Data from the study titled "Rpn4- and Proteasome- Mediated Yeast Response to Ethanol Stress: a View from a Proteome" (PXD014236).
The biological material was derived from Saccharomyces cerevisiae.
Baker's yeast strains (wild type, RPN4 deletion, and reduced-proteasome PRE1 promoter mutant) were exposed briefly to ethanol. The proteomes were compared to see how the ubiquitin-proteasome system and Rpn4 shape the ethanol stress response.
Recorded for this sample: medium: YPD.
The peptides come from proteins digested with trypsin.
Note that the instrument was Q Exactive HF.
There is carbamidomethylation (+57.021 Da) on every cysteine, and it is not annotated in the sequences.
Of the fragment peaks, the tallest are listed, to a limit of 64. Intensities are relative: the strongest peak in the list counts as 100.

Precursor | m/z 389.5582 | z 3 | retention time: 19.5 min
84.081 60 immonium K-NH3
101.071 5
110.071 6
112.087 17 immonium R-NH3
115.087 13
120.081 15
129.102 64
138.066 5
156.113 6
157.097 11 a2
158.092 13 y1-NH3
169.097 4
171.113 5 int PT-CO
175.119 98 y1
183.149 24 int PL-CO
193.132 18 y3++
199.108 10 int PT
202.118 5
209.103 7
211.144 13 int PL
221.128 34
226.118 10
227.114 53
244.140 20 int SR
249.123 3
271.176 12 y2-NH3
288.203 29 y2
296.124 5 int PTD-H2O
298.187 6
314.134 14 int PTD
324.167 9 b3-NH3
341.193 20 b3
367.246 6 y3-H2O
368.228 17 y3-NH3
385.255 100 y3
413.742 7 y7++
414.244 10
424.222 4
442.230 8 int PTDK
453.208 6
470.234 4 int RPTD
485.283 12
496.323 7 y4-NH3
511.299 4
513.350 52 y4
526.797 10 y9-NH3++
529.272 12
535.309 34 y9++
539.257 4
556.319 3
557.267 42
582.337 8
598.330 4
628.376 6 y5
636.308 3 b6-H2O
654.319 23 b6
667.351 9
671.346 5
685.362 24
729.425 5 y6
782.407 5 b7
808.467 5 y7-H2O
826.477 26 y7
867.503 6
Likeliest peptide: PSRPTDKPLR
Conf.: 0.99
Monoisotopic mass: 1165.6568 Da
Precursor error: -3.4 ppm
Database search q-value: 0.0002
Protein: Elongation factor 1-alpha (TEF1, P02994)
Protein positions: 236-245
Taxon: Saccharomyces cerevisiae
Neutral mass: 1165.653 Da
Cleavage: one end was not made by the enzyme
Residues whose order the peaks leave open: S2-R3